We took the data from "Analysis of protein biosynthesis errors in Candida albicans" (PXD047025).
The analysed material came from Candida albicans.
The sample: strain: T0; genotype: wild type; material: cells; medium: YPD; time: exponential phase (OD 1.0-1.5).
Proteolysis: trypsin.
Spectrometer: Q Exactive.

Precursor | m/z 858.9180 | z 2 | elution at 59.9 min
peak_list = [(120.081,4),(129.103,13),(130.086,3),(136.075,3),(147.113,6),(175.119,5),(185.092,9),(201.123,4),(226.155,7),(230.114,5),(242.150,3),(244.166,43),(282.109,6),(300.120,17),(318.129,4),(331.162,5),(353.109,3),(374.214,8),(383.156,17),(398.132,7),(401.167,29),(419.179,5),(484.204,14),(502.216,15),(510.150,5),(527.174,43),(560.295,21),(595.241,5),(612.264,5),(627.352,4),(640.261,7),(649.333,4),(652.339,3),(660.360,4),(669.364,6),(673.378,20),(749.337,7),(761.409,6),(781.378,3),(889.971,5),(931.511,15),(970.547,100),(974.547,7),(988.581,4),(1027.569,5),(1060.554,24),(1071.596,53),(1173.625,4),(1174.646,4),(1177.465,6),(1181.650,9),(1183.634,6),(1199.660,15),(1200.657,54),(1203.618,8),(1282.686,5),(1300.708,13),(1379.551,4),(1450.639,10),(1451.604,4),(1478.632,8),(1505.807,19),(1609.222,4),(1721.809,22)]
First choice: QGDNEIEGLTDTTVPK (probable, 90%)
Modifications: none
Elemental formula: C71H117N19O30
Precursor error: +0.0 ppm
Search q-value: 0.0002
Source protein: Small ribosomal subunit protein eS6 (RPS6A, A0A1D8PL99)
Location: 116-131
Protein's organism: Candida albicans
Observed mass: 1715.821 Da
Stretches of unproven order: Q1-E5, G8-L9, D11-V14
Peaks accounted for: 147.11 = y1 +K | 244.17 = y2 +P | 660.36 = y6 | 761.41 = y7 +T | 931.51 = y9 +GL | 1060.55 = y10 +E | 1173.63 = y11 +I | 129.10 = y1-H2O | 130.09 = y1-NH3 | 226.16 = y2-H2O | 398.13 = b4-NH3 | 527.17 = b5-NH3 | 640.26 = b6-NH3 | 300.12 = int TDT-H2O | 318.13 = int TDT | 419.18 = int TDTT